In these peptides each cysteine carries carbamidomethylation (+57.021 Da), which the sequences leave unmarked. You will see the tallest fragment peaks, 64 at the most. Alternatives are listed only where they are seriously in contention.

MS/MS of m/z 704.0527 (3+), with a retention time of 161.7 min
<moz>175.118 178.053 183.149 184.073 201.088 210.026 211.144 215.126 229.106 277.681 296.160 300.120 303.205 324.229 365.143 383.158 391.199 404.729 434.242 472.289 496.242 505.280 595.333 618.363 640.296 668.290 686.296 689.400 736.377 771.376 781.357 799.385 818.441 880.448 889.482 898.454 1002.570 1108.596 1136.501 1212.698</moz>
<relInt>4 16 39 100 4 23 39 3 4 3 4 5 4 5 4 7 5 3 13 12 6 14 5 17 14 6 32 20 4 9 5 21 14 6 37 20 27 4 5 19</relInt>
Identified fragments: [(303.21, "y3 +GVK"), (434.24, "y4 +M"), (505.28, "y5 +A"), (618.36, "y6 +L"), (689.40, "y7 +A"), (818.44, "y8 +E"), (889.48, "y9 +A"), (1002.57, "y10 +I"), (1212.70, "y12 +PL"), (300.12, "b3 +PDS"), (686.30, "b7"), (799.39, "b8 +L"), (898.45, "b9 +V"), (1108.60, "b11 +PL"), (383.16, "b4-H2O"), (496.24, "b5-H2O"), (668.29, "b7-H2O"), (880.45, "b9-H2O"), (183.15, "int(PL-CO)"), (201.09, "int(AE)"), (211.14, "int(PL)"), (324.23, "int(PLI)")]
Peptide call: PDSTLGDLVPLIAEALAMGVK
P(correct): 99%
Mods: none
Molecular formula: C94H160N22O30S
Matched intensity: 62%
Backbone bonds with an ion: 12 of 20
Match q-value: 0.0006
Neutral mass: 2109.136 Da
Specificity: one end was not made by the enzyme
Residues the ladder does not order: P1-S3, T4-D7, P10-L11, G19-K21

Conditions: The sample is from Salmo salar. Conditions of this sample: material: blood plasma. Proteins were digested with trypsin. The experiment used Q Exactive as its mass spectrometer.